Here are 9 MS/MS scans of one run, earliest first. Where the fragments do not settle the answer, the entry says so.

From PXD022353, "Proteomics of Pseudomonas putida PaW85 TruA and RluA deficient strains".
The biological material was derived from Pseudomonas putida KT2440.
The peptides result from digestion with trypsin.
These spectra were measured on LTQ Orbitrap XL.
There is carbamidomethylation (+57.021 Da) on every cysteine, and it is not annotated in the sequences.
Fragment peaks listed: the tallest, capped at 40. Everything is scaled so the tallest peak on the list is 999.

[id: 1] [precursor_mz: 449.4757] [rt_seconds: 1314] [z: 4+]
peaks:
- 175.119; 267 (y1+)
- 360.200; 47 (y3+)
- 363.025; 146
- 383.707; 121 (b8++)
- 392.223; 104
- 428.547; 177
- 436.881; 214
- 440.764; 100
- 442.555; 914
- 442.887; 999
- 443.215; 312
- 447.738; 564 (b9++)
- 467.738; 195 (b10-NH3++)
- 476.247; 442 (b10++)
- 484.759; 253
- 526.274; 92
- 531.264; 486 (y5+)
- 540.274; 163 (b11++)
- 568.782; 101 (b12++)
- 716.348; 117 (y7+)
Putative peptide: NRRPGGAGQGQGQGNGQR (highly likely, 90%)
PTMs: none; Precursor error: -0.3 ppm; Matched intensity: 43%; Cleavages seen: 8 of 17; Precursor neutral mass: 1793.874 Da

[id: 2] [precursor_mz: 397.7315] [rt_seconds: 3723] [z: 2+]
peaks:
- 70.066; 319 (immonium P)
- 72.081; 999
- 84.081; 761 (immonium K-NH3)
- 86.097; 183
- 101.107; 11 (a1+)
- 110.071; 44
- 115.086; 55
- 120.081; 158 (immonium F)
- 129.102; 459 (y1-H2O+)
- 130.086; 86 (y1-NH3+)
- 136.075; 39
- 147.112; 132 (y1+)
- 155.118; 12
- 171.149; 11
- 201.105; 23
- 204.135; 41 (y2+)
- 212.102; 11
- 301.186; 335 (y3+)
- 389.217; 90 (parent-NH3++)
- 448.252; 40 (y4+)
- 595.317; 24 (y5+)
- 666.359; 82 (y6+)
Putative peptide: KAFFPGK (almost certain, 99%)
PTMs: none; Precursor error: -0.3 ppm; Matched intensity: 65%; Cleavages seen: 6 of 6; Precursor neutral mass: 793.448 Da

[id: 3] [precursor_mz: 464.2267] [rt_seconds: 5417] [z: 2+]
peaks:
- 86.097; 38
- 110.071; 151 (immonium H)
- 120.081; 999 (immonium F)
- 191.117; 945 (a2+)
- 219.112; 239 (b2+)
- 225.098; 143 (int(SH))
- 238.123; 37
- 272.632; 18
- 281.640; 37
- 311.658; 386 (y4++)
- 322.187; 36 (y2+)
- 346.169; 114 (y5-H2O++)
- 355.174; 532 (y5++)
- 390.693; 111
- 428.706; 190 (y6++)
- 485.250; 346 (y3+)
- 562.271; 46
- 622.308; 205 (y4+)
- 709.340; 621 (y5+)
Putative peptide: AFSHYRF (almost certain, 99%)
PTMs: none; Precursor error: -1.1 ppm; Matched intensity: 94%; Cleavages seen: 5 of 6; Precursor neutral mass: 926.439 Da

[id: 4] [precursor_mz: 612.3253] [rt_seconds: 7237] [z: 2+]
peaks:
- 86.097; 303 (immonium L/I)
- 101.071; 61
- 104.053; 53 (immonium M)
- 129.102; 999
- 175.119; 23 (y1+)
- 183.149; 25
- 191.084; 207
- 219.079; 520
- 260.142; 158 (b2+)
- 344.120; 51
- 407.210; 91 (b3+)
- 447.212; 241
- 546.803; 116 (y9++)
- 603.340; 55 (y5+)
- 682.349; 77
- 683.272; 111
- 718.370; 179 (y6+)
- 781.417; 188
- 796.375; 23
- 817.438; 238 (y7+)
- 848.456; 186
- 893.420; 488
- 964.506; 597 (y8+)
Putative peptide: MKFVDEVSIR (almost certain, 99%)
PTMs: none; Precursor error: -1.6 ppm; Matched intensity: 36%; Cleavages seen: 6 of 9; Precursor neutral mass: 1222.636 Da

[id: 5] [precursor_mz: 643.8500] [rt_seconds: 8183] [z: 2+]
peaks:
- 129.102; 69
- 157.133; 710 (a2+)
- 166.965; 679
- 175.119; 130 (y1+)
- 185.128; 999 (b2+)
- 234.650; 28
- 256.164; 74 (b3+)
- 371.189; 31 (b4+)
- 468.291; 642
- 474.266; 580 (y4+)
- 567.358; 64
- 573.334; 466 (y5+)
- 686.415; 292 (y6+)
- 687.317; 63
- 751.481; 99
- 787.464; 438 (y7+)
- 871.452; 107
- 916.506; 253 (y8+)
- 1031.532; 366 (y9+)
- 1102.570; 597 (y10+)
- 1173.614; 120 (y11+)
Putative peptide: LAADETLVGLER (almost certain, 99%)
PTMs: none; Precursor error: -1.8 ppm; Matched intensity: 74%; Cleavages seen: 9 of 11; Precursor neutral mass: 1285.685 Da

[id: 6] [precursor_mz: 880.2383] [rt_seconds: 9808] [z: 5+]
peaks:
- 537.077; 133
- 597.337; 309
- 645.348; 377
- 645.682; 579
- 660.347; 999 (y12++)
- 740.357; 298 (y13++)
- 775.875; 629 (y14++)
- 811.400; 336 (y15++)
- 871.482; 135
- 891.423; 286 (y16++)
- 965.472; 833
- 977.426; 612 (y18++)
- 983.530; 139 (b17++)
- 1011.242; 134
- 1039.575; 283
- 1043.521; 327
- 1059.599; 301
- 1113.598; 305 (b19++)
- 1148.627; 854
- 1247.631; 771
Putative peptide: INQLVVRPTLQTTRDDDIFAFGDCAACPQPGSDRNVPPR (about even, 50%); INQLVVRPTLQTTRDDNIFAFGDCAACPQPGSDRNVPPR isolated at M+1 (less likely, 10%)
More than one peptide fits the precursor and some of the fragments.
Precursor neutral mass: 4396.155 Da

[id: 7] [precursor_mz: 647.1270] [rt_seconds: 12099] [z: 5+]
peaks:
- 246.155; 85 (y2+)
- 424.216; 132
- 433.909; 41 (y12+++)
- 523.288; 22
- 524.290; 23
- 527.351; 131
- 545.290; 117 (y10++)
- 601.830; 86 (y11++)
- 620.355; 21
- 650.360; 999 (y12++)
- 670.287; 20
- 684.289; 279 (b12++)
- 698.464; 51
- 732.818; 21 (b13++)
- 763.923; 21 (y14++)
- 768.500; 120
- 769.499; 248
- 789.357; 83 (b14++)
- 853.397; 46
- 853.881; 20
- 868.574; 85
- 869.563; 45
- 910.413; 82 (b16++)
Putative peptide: SWVEHANGHSDFPLQNLPLGIFSRPGEAR (highly likely, 90%)
PTMs: none; Precursor error: -0.7 ppm; Matched intensity: 65%; Cleavages seen: 9 of 28; Precursor neutral mass: 3230.599 Da

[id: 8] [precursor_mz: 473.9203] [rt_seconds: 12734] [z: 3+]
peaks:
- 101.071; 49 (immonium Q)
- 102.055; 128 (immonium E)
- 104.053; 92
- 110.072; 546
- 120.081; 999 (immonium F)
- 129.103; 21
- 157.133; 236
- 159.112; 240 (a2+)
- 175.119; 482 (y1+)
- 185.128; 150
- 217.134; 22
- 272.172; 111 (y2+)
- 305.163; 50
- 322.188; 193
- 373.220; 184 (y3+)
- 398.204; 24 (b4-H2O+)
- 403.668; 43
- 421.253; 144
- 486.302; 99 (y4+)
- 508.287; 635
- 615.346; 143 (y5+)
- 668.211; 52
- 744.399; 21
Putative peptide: SVQTLFEELTPR (almost certain, 99%)
PTMs: none; Precursor error: -1.0 ppm; Matched intensity: 53%; Cleavages seen: 5 of 11; Precursor neutral mass: 1418.739 Da

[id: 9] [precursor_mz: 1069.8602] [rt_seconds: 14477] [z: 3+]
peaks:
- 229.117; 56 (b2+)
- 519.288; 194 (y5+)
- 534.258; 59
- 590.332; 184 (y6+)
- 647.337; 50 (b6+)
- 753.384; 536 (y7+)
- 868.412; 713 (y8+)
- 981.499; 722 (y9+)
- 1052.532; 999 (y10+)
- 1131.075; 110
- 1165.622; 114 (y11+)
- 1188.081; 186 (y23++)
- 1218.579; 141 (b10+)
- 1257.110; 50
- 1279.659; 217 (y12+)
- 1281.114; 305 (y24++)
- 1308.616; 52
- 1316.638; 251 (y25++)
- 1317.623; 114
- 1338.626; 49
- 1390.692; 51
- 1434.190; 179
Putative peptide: LDLSFAWDNRPAAAGDDLNLALDYASVSAR (highly likely, 90%)
PTMs: none; Precursor error: -1.4 ppm; Matched intensity: 88%; Cleavages seen: 13 of 29; Precursor neutral mass: 3206.559 Da